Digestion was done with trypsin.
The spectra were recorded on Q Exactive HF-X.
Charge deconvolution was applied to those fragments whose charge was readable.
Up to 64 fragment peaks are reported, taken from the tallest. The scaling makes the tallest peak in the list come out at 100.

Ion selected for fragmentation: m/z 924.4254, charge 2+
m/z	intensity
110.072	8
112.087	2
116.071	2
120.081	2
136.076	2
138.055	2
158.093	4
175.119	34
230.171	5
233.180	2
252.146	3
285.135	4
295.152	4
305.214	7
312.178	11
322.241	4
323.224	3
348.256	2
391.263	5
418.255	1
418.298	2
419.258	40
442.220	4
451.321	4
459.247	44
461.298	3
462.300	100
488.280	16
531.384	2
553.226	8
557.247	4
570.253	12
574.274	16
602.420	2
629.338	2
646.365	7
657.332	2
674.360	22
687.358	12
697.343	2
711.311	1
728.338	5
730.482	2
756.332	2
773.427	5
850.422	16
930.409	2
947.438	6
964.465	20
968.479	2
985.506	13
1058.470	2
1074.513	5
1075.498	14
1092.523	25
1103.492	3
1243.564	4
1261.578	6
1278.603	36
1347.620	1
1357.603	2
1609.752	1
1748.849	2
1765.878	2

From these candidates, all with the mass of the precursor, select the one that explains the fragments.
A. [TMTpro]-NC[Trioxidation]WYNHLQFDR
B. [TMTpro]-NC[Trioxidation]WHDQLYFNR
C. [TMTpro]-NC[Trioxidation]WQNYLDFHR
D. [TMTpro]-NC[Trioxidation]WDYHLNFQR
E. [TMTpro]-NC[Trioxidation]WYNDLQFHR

Selected: C, [TMTpro]-NC[Trioxidation]WQNYLDFHR. Compare the matched b and y ions: 6 for A, 6 for B, 12 for C, 6 for D and 8 for E.

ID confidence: fairly high
Annotated peaks:
H immonium	110.072
R-NH3 immonium	112.087
F immonium	120.081
Y immonium	136.076
y1-NH3	158.093
y1	175.119
int(FH)	285.135
y2-NH3	295.152
whole tag	305.214
y2	312.178
a1	391.263
b1	419.258
y3-NH3	442.220
y3	459.247
b2-NH3	553.226
y4-NH3	557.247
b2	570.253
y4	574.274
y5	687.358
a3	728.338
b3	756.332
y6	850.422
y7-NH3	947.438
y7	964.465
y8-H2O	1074.513
y8-NH3	1075.498
y8	1092.523
y9-NH3	1261.578
y9	1278.603